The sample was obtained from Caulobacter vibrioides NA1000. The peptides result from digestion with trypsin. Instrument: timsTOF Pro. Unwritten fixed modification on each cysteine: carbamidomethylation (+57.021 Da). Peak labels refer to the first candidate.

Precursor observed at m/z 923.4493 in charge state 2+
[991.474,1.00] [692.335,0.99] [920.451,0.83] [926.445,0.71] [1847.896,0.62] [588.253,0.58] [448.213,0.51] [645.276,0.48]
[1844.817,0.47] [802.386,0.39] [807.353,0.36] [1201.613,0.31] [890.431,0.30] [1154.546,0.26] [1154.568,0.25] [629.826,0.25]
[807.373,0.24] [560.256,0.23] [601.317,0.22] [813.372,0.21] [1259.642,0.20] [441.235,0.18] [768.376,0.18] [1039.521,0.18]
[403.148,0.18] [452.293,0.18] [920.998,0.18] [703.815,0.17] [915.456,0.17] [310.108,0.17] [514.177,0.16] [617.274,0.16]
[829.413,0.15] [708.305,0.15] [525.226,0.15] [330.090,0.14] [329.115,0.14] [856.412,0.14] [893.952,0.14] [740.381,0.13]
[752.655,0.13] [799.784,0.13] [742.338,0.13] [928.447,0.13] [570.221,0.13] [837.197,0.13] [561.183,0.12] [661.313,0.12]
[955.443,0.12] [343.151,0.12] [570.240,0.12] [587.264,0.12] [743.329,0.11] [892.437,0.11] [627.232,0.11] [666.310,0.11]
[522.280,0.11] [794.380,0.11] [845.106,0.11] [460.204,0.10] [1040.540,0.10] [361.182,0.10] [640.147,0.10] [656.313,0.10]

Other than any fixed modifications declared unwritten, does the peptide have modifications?
No reportable modification.

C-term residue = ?
Arginine, R.

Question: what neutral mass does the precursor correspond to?
1844.884 Da, from (m/z − 1.00728) × 2.

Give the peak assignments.
361.18 = y3 +EGR, 448.21 = y4 +S, 692.34 = y6 +PF, 807.37 = y7 +D, 920.45 = y8 +L, 991.47 = y9 +A, 1201.61 = y11 +PL, 601.32 = y11²⁺, 629.83 = y12²⁺ +G, 802.39 = y15²⁺ +TDE, 588.25 = b5, 645.28 = b6 +G, 742.34 = b7 +P, 926.45 = b9 +LA, 1039.52 = b10 +L, 1154.57 = b11 +D, 570.24 = b5-H2O, 560.26 = a5, 403.15 = internal-TDEG

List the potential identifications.
IETDEGPLALDPFSEGR (high)

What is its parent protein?
Tetratricopeptide repeat family protein (CCNA_00141, A0A0H3C4K3), residues 134 to 150.

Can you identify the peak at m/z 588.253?
m/z 588.253 corresponds to b5, i.e. the first 5 residues (IETDE), charge 1+.

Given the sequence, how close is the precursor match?
By calculation the m/z is 923.4469, which means an error of +2.6 ppm.

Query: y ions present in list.
y3, y4, y6, y7, y8, y9, y11, y12 and y15.